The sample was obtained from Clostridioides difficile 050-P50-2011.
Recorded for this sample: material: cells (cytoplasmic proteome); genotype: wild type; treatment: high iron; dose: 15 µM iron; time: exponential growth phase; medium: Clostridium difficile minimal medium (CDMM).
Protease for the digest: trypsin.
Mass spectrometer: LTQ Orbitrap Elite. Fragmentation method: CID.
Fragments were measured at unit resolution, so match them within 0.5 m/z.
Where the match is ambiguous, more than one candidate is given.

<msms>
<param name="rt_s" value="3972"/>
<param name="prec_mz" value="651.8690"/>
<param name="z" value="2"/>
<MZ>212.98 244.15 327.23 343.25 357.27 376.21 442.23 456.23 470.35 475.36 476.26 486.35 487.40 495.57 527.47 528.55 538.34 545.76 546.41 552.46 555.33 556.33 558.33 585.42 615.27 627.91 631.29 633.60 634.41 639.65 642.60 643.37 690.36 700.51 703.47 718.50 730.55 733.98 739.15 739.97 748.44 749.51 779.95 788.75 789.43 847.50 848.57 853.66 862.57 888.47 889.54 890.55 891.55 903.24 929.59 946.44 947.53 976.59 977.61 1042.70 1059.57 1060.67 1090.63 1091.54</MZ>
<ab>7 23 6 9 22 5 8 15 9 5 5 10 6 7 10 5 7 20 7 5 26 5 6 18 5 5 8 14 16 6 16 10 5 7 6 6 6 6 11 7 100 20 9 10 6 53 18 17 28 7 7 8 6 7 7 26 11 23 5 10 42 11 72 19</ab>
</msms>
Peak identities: y2 (244.15); b3 (327.23); y3 (357.27); b4 (456.23); y4 (470.35); b5-17 (538.34); y9^2+ (545.76); b5 (555.33); b5 isotope (556.33); y5 (585.42); a6 (690.36); b6-18 (700.51); b6 (718.50); y6-18 (730.55); y6 (748.44); y6 isotope (749.51); y7 (847.50); y7 isotope (848.57); b8-17 (929.59); b8 (946.44); b8 isotope (947.53); y8 (976.59); y8 isotope (977.61); b9 (1059.57); b9 isotope (1060.67); y9 (1090.63); y9 isotope (1091.54)
Putative peptide: VINEVYDILPK (98%)
Modified residues: none
Elemental formula: C61H99N13O18
Theoretical neutral mass: 1301.7231 Da
Error: +0.3 ppm
Bond coverage: 8 of 10
Precursor neutral mass: 1301.723 Da
Residues whose order the peaks leave open: V1-I2, P10-K11